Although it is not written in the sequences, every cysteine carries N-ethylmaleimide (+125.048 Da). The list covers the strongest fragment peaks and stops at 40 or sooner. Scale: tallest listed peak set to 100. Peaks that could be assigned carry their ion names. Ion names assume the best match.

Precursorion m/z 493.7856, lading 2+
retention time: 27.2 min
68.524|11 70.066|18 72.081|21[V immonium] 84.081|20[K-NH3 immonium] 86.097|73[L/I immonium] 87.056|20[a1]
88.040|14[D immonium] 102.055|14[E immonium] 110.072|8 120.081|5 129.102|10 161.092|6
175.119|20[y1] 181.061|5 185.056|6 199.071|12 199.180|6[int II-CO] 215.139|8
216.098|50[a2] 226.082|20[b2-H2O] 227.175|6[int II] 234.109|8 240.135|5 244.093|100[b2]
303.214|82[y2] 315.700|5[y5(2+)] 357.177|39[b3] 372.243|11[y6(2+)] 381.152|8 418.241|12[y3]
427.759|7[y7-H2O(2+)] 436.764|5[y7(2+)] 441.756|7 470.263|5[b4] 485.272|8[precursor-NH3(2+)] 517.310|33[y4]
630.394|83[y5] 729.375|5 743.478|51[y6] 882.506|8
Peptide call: NEIIVDKR
Match confidence: very strong
Mods: none
Chemical formula: C42H75N13O14
Error: +1.0 ppm
Intensity explained: 84%
Bonds covered: 7 of 7
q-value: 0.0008
Peptide ends: one end was not made by the enzyme

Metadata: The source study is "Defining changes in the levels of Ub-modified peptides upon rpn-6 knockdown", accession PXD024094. Species of origin: Caenorhabditis elegans. The sample: material: whole worms; genotype: wild type; time: day 5 of adulthood; extract: diGly (K-ε-GG) peptide enrichment; treatment: vector RNAi (control). Digestion of the proteins employed trypsin. Note that the data were acquired on Q Exactive HF with HCD fragmentation.